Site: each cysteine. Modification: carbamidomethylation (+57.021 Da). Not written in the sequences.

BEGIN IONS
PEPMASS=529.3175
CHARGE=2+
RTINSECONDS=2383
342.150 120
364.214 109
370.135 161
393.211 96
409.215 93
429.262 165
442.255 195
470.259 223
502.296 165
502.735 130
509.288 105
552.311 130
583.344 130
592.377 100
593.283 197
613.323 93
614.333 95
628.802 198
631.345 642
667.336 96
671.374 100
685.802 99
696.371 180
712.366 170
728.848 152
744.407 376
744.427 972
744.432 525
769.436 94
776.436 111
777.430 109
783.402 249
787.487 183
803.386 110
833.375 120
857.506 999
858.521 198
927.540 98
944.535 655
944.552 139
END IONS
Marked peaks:
- 502.30: y4
- 631.35: y5
- 744.43: y6
- 857.51: y7
- 429.26: y7++
- 944.54: y8
- 613.32: y5-H2O
- 470.26: int. LIEN
Proposed sequence: LSLIENLQK (99%)
Elemental formula: C47H84N12O15
Calculated monoisotopic mass: 1056.6179 Da
Precursor error: +2.4 ppm
Matched intensity: 44%
Cleavages seen: 5 of 8
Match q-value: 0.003
Stretches of unproven order: N6-K9

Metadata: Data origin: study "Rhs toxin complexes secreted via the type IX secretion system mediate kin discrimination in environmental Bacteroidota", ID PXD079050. Organism(s): Chryseobacterium nematophagum. Sample details: material: culture supernatant (secreted proteins); genotype: wild type; time: overnight culture; extract: TCA precipitation. Digestion: trypsin. Which instrument? timsTOF HT.